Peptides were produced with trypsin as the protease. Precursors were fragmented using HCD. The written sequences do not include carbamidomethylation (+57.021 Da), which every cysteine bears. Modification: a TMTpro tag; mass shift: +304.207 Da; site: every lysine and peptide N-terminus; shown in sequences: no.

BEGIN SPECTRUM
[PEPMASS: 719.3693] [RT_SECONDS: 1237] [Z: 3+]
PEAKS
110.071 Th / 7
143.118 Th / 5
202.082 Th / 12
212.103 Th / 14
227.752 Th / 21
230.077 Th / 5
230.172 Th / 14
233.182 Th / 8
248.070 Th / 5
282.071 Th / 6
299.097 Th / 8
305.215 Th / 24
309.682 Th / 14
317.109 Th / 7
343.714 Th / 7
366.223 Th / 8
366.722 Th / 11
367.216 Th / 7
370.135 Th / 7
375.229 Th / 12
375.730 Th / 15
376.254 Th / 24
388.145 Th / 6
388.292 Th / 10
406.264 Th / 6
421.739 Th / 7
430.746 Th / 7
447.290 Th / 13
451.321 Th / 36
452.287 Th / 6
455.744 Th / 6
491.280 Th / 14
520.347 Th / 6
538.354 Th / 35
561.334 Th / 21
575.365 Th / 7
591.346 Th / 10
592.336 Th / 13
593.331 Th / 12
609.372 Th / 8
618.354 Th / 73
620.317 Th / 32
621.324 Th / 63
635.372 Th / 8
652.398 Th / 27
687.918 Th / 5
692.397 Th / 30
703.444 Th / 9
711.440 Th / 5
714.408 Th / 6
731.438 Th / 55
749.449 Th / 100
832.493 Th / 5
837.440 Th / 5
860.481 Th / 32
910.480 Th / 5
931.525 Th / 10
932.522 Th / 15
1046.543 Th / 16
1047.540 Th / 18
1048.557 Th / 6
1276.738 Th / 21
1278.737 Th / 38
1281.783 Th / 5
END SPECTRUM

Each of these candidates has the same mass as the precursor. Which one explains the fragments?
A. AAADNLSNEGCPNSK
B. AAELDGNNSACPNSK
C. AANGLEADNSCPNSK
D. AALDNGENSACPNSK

C
Matching the b and y ions to the spectrum gives 8 for A, 7 for B, 13 for C and 7 for D.

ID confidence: 99%
Matched peaks: {"749.449": "y4", "618.354": "b4", "731.438": "b5", "451.321": "y1", "538.354": "y2", "860.481": "b6", "652.398": "y3", "376.254": "b1", "305.215": "intact tag", "561.334": "b3", "1047.540": "b8 isotope", "1046.543": "b8", "212.103": "PN internal", "447.290": "b2", "202.082": "NS internal", "375.229": "y4^2", "931.525": "b7", "703.444": "a5", "299.097": "DNS-H2O internal", "635.372": "y3-NH3", "366.223": "y4-H2O^2", "317.109": "DNS internal", "714.408": "b5-NH3", "388.145": "ADNS internal", "520.347": "y2-H2O", "248.070": "SC internal", "230.077": "DN internal", "832.493": "a6"}